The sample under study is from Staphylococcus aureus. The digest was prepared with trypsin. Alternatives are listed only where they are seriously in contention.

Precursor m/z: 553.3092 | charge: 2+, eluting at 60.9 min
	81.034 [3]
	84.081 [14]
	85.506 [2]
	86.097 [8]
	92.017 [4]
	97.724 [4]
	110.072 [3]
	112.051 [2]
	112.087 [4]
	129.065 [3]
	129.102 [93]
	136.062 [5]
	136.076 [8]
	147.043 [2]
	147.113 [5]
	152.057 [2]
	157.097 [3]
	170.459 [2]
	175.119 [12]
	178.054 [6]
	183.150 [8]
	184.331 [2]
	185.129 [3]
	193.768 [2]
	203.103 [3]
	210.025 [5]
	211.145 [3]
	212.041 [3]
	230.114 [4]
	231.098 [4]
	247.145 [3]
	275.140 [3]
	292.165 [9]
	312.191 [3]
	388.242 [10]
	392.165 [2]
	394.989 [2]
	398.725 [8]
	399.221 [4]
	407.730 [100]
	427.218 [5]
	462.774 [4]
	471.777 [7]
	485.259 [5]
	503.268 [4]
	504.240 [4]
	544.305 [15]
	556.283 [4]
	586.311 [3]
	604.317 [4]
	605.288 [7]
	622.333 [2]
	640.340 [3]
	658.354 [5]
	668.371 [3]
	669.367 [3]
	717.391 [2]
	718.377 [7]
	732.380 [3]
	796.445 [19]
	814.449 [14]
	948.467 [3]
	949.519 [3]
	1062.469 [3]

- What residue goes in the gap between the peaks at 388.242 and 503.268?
  The distance between the peaks is 115.026, which fits the residue mass of asparagine (N) with deamidation, 115.027.

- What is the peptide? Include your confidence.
  YKPITN[Deamidated]GRR (very likely)

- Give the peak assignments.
  407.730 (y7 2+); 796.445 (y7-H2O); 544.305 (prec-H2O 2+); 84.081 (imm. K-NH3); 814.449 (y7); 175.119 (y1); 388.242 (y3); 292.165 (b2); 398.725 (y7-H2O 2+); 136.076 (imm. Y); 183.150 (int PI-CO); 86.097 (imm. L/I); 718.377 (b6); 471.777 (y8 2+); 485.259 (y4-H2O); 427.218 (int PITN[Deamidated]); 604.317 (y5); 399.221 (y7-NH3 2+); 462.774 (y8-H2O 2+); 503.268 (y4); 112.087 (imm. R-NH3); 312.191 (int PIT); 586.311 (y5-H2O); 211.145 (int PI); 275.140 (b2-NH3); 640.340 (int PITN[Deamidated]GR)